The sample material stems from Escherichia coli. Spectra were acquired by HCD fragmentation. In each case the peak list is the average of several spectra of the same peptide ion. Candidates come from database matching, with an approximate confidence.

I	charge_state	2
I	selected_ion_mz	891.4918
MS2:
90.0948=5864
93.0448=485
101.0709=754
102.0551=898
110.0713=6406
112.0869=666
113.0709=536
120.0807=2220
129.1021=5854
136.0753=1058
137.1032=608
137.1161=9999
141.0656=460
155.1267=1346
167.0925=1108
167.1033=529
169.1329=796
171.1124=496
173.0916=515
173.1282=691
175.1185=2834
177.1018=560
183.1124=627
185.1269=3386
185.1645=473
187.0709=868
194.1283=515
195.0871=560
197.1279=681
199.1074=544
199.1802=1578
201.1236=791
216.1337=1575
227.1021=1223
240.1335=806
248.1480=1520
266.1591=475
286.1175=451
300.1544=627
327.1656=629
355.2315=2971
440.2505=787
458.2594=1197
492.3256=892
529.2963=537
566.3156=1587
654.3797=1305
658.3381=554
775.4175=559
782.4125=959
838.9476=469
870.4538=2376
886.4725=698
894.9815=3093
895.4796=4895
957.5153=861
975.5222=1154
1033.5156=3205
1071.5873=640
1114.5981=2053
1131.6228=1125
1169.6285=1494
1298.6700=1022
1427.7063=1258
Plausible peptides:
* LIKEEK(+8.01)YSEALDVAR(+10.01) (confidence 99%)
PTMs: a heavy SILAC label on K6 and a heavy SILAC label on R15
Formula: C66[13C]12H130N14[15N]6O26
Explained intensity: 22%
Bond coverage: 7 of 14
Order not fixed by the main ion series: L1-E4, S8-E9, A10-D12, V13-A14
Ion assignments: {"185.1269": "y1", "355.2315": "y3", "654.3797": "y6", "870.4538": "y8", "1033.5156": "y9", "1169.6285": "y10", "1298.6700": "y11", "566.3156": "y5-NH3", "199.1802": "a2", "300.1544": "ALD internal", "102.0551": "imm. E", "136.0753": "imm. Y"}